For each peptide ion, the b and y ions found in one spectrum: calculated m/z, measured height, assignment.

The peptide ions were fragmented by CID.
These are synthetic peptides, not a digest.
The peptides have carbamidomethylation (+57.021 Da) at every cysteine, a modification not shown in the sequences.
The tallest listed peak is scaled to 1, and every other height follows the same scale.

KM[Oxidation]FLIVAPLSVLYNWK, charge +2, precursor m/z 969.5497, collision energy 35
333.19[0.013] y(2),
447.24[0.053] y(3),
536.29[0.067] b(4),
610.30[0.107] y(4),
649.37[0.200] b(5),
723.38[0.093] y(5),
748.44[0.293] b(6),
803.46[0.013] b(14)^2,
819.48[0.427] b(7),
822.45[0.040] y(6),
896.50[0.067] b(15)^2,
905.50[0.053] y(15)^2,
909.48[0.067] y(7),
916.53[0.027] b(8),
1022.57[0.013] y(8),
1029.62[0.040] b(9),
1116.65[0.027] b(10),
1119.62[1.000] y(9),
1190.66[0.880] y(10),
1215.72[0.053] b(11),
1289.73[0.867] y(11),
1328.80[0.067] b(12),
1402.81[0.307] y(12),
1491.86[0.053] b(13),
1515.89[0.080] y(13),
1605.91[0.040] b(14),
1662.96[0.120] y(14),
1810.00[0.013] y(15)

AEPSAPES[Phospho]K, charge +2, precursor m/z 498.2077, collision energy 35
201.09[0.150] b(2),
349.64[0.170] y(6)^2,
385.17[0.020] b(4),
398.17[1.000] y(7)^2,
443.15[0.030] y(3),
456.21[0.060] b(5),
462.69[0.030] y(8)^2,
540.21[0.060] y(4),
611.24[0.030] y(5),
682.30[0.020] b(7),
698.28[0.030] y(6),
795.33[0.380] y(7)

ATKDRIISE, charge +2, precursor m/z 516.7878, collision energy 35
148.06[0.020] y(1),
173.09[0.070] b(2),
235.09[0.470] y(2),
286.66[0.020] b(5)^2,
301.19[0.030] b(3),
343.20[0.080] b(6)^2,
348.18[0.050] y(3),
366.70[0.010] y(6)^2,
399.75[0.390] b(7)^2,
416.21[0.180] b(4),
430.75[0.970] y(7)^2,
443.26[0.360] b(8)^2,
461.26[0.060] y(4),
481.27[0.310] y(8)^2,
572.32[0.100] b(5),
617.36[0.290] y(5),
685.40[0.260] b(6),
732.39[0.450] y(6),
798.48[1.000] b(7),
860.48[0.240] y(7),
885.52[0.190] b(8)

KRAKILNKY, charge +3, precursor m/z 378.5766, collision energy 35
182.08[0.243] y(1),
242.67[0.108] b(4)^2,
269.16[0.027] y(4)^2,
285.20[0.054] b(2),
299.21[0.108] b(5)^2,
310.18[0.027] y(2),
325.70[0.162] y(5)^2,
355.76[0.054] b(6)^2,
356.24[0.081] b(3),
412.78[0.081] b(7)^2,
424.22[0.108] y(3),
425.26[0.027] y(7)^2,
476.82[1.000] b(8)^2,
484.34[0.135] b(4),
503.31[0.054] y(8)^2,
537.30[0.189] y(4),
650.39[0.054] y(5)

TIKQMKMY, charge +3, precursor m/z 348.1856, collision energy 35
182.08[0.380] y(1),
215.14[0.170] b(2),
236.15[0.010] b(4)^2,
301.67[0.010] b(5)^2,
313.12[0.020] y(2),
365.72[0.020] b(6)^2,
414.71[1.000] y(6)^2,
431.24[0.600] b(7)^2,
441.22[0.070] y(3),
471.29[0.570] b(4),
572.26[0.040] y(4),
700.32[0.020] y(5),
730.43[0.010] b(6)

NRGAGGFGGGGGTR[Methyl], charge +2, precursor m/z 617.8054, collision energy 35
189.13[0.100] y(1),
271.15[0.250] b(2),
290.18[0.070] y(2),
328.17[0.030] b(3),
330.66[0.030] b(7)^2,
347.20[0.030] y(3),
359.17[0.210] b(8)^2,
361.68[0.030] y(8)^2,
387.69[0.040] b(9)^2,
399.21[0.060] b(4),
404.23[0.060] y(4),
416.20[0.510] b(10)^2,
418.70[0.030] y(10)^2,
454.22[0.020] y(11)^2,
456.23[0.070] b(5),
461.25[0.080] y(5),
473.22[0.050] b(12)^2,
482.73[0.070] y(12)^2,
513.25[0.090] b(6),
518.27[0.100] y(6),
523.74[0.110] b(13)^2,
560.78[0.190] y(13)^2,
575.29[0.480] y(7),
660.32[0.210] b(7),
717.34[0.080] b(8),
722.36[0.190] y(8),
774.36[0.090] b(9),
779.38[0.220] y(9),
831.39[0.120] b(10),
836.40[0.520] y(10),
888.41[0.080] b(11),
907.44[0.190] y(11),
945.43[0.120] b(12),
964.46[1.000] y(12),
1046.48[0.340] b(13)

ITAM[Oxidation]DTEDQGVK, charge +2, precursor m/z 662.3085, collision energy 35
215.14[0.050] b(2),
246.18[0.010] y(2),
286.18[0.020] b(3),
303.20[0.090] y(3),
431.26[0.190] y(4),
433.21[0.120] b(4),
519.72[0.170] y(9)^2,
546.29[0.320] y(5),
548.24[0.120] b(5),
555.24[1.000] y(10)^2,
605.77[0.410] y(11)^2,
649.29[0.040] b(6),
675.33[0.160] y(6),
776.38[0.300] y(7),
778.33[0.050] b(7),
891.41[0.590] y(8),
893.36[0.150] b(8),
1021.41[0.070] b(9),
1038.44[0.310] y(9),
1078.44[0.020] b(10),
1109.48[0.500] y(10),
1177.50[0.150] b(11),
1210.53[0.070] y(11)

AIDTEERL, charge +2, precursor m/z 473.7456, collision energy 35
185.13[0.250] b(2),
288.20[0.100] y(2),
300.16[0.090] b(3),
324.17[0.020] y(5)^2,
381.69[0.140] y(6)^2,
401.20[0.130] b(4),
408.20[0.620] b(7)^2,
417.25[0.310] y(3),
438.23[0.130] y(7)^2,
530.25[0.040] b(5),
546.29[0.120] y(4),
647.34[0.140] y(5),
659.29[0.030] b(6),
762.36[1.000] y(6),
815.39[0.170] b(7)

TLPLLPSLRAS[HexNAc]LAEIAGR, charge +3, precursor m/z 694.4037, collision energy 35
538.36[0.020] b(5),
623.84[1.000] y(10)^2,
772.43[0.120] y(13)^2,
828.97[0.020] y(14)^2,
833.47[0.010] b(14)^2,
934.04[0.200] y(16)^2

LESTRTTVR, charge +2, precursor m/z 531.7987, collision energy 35
175.12[0.130] y(1),
243.13[0.070] b(2),
274.19[0.010] y(2),
367.22[0.040] y(6)^2,
375.24[0.030] y(3),
395.21[0.020] b(7)^2,
410.74[1.000] y(7)^2,
431.21[0.020] b(4),
475.26[0.040] y(8)^2,
476.28[0.100] y(4),
587.31[0.050] b(5),
688.36[0.040] b(6),
789.41[0.050] b(7),
820.46[0.010] y(7),
888.48[0.230] b(8)